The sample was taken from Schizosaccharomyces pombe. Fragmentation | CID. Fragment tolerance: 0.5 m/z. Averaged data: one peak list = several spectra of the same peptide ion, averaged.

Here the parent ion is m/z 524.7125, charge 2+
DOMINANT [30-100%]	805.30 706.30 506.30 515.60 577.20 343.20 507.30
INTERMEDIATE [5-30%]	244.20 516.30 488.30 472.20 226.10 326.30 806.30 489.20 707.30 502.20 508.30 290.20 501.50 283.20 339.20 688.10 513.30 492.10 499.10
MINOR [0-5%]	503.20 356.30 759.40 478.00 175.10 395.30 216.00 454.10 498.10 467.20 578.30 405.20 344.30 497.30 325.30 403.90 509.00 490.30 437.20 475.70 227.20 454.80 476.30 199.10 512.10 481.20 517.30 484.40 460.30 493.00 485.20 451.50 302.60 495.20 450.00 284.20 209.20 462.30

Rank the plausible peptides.
NEVEGDDDR 99%

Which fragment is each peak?
ion	m/z
y(1)	175.10
b(2)-H2O	226.10
b(2)	244.20
y(2)	290.20
b(3)-NH3	326.30
b(3)	343.20
y(3)	405.20
b(4)	472.20
y(4)-H2O	502.20
prec-H2O²⁺	515.60
y(5)	577.20
y(5)+i	578.30
y(6)	706.30
y(6)+i	707.30
b(7)	759.40
y(7)	805.30
y(7)+i	806.30